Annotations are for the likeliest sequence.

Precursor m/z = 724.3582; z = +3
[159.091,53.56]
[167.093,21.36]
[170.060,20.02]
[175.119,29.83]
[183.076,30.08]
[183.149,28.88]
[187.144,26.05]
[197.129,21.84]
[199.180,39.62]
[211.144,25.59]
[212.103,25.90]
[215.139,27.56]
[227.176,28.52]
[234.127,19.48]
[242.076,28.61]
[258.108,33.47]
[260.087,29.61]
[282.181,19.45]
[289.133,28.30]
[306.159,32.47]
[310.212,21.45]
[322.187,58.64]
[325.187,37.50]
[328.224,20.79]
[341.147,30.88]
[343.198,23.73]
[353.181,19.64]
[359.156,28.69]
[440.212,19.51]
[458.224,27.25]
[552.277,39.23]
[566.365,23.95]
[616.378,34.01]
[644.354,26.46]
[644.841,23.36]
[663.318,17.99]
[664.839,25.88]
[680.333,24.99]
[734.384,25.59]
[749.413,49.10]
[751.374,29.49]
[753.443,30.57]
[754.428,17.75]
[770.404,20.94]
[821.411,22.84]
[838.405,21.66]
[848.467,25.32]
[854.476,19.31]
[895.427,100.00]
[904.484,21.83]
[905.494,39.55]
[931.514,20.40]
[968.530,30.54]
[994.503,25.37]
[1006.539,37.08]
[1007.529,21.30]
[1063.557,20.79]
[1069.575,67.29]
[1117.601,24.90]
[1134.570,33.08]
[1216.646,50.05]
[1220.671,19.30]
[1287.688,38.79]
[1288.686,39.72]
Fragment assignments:
175.119: y1
322.187: y2
734.384: y6
821.411: y7
1063.557: y9
1134.570: y10
159.091: imm W
Possible sequences:
1. [+57.0215]-WFNGQPIHAELSPVTDFR | 25%
2. WFNGQPIH[+57.0215]AELSPVTDFR | 15%
3. something unlisted | 60%

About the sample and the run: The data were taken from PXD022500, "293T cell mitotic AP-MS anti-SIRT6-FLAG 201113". Derived from Homo sapiens. Conditions of this sample: strain: HEK293T; material: cells; treatment: paclitaxel (mitotic arrest); time: mitosis; medium: DMEM with 10% fetal bovine serum; extract: anti-FLAG immunoprecipitation, in-gel digest. Protease: trypsin. Acquisition details: instrument Q Exactive HF, fragmentation HCD.